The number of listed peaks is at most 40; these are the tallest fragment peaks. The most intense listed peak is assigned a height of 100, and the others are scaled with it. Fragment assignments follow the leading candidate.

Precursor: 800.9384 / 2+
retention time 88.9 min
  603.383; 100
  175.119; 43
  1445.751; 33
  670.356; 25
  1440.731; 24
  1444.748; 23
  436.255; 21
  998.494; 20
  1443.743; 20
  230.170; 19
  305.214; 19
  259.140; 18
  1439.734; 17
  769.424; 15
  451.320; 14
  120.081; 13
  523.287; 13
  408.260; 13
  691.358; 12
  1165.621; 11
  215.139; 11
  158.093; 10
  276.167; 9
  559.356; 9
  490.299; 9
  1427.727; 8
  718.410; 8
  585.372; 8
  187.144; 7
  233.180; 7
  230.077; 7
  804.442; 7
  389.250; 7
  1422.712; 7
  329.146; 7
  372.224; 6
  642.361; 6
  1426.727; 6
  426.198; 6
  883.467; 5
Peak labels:
y1 +R: 175.119
y2 +T: 276.167
y3 +I: 389.250
y4 +T: 490.299
y5 +L: 603.383
y6 +D: 718.410
y10: 1165.621
b1 +[+304.2071]-M: 436.255
b2 +S: 523.287
b3 +F: 670.356
b4 +V: 769.424
b5 +N: 883.467
b6 +D: 998.494
y1-NH3: 158.093
y2-NH3: 259.140
y3-NH3: 372.224
y5-H2O: 585.372
a1: 408.260
a3: 642.361
int(LT-CO): 187.144
int(LT): 215.139
int(ND): 230.077
int(VND): 329.146
Imm-F: 120.081
cleaved tag: 305.214
Suggested sequence: [+304.2071]-MSFVNDLTITR, 99%
Mods: a TMTpro tag on the N-terminus
Chemical formula: C64[13C]7H118N16[15N]2O21S
Matched intensity: 66%
Precursor neutral mass: 1599.862 Da
Order not shown by the fragments: none

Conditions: Taxon: Rattus norvegicus. Experimental condition: strain: Wistar (RjHan:WI), male; material: liver; fraction: 1. The sample was digested using trypsin. Measured on Q Exactive HF (HCD).